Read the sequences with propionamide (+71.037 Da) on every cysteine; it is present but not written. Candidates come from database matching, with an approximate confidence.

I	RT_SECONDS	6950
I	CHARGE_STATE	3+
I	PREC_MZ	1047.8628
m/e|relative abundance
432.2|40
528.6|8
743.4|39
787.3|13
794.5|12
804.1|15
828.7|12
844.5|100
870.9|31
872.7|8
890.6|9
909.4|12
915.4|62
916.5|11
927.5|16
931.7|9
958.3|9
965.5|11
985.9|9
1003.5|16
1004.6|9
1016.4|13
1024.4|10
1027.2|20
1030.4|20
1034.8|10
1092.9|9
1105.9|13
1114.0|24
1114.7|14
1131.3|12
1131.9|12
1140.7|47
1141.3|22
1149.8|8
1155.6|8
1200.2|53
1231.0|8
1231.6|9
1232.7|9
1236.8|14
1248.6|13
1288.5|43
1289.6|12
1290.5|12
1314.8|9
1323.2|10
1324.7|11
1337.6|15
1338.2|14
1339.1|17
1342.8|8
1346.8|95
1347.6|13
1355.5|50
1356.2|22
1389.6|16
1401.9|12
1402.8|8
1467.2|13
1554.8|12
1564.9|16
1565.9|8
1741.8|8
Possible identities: {"GEKITTIFINNGIYGMTGGQMAPTTLPGMK": "90%"}
Formula: C138H225N35O42S3; Theoretical neutral mass: 3140.5708 Da; Explained intensity: 61%; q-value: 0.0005; Protein: 2-oxoglutarate oxidoreductase (CPZ25_019425, A0A4V1GMI4); Organism: Eubacterium maltosivorans; Residues whose order the peaks leave open: G1-E2, K3-I7, N10-I13, G15-M16, G18-M21, P23-T24, T25-L26, P27-K30
Assignments:
y(8) 844.5
b(26)-H2O 2+ 1346.8
y(9) 915.4
y(23) 2+ 1200.2
b(26) 2+ 1355.5
b(22)-H2O 2+ 1140.7
y(13) 1288.5
y(4) 432.2
b(7) 743.4
y(17) 2+ 870.9
b(21) 2+ 1114.0
b(9) 1003.5
b(14) 1564.9
y(14) 1389.6
y(18) 2+ or b(17) 2+ 927.5
b(24) 2+ 1248.6
b(25)-NH3 2+ or b(25)-H2O 2+ 1290.5
y(13) iso1 1289.6
y(9) iso1 916.5
b(8) 890.6
y(28) 3+ 985.9
b(9) iso1 1004.6
y(12) or b(11) 1231.6
b(14) iso1 1565.9
b(22) 2+ 1149.8

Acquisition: Sample origin: Eubacterium maltosivorans. Experimental condition: material: cells; time: late exponential phase. The sample was digested using trypsin. Fragmentation by CID; spectra measured on LTQ Orbitrap. Expect fragment mass errors of up to 0.5 m/z.